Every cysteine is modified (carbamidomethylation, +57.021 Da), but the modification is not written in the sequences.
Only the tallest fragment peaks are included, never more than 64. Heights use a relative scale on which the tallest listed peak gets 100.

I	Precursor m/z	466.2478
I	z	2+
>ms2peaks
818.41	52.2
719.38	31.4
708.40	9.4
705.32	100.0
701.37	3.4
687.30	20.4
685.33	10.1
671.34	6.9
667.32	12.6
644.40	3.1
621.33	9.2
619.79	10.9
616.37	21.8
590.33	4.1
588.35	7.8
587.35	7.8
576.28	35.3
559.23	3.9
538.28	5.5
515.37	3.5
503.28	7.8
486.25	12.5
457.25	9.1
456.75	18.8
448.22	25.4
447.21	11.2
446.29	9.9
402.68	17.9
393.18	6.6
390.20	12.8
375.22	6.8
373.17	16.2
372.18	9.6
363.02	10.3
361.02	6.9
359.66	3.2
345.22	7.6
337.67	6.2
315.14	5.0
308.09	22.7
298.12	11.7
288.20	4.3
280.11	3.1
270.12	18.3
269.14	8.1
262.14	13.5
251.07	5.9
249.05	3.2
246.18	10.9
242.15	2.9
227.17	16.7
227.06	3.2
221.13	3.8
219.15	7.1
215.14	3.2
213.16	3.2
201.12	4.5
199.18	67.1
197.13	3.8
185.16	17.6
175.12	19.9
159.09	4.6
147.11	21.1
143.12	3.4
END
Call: LLEWQDK
Assignment confidence: 99%
Other candidates: n/a
Chemical formula: C43H66N10O13
Calculated mass: 930.4811 Da
Precursor error: -0.0 ppm
Intensity explained: 44%
Protein: Secretory phospholipase A2 receptor (PLA2R1, Q13018)
Residues whose order the peaks leave open: none
Interpreted peaks: [(147.11, "y1"), (159.09, "imm(W)"), (199.18, "a2"), (227.17, "b2"), (262.14, "y2"), (315.14, "WQ internal"), (372.18, "y3-H2O"), (373.17, "y3-NH3"), (390.20, "y3"), (576.28, "y4"), (687.30, "y5-H2O"), (705.32, "y5"), (818.41, "y6")]

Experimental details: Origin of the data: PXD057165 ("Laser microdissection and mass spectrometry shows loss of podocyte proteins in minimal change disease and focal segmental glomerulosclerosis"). The sample was prepared from Homo sapiens. Recorded for this sample: material: kidney glomeruli (laser-microdissected, FFPE biopsy); clinical group: control (time zero kidney transplant). The protease here was trypsin. Measurements were performed with Q Exactive as the instrument.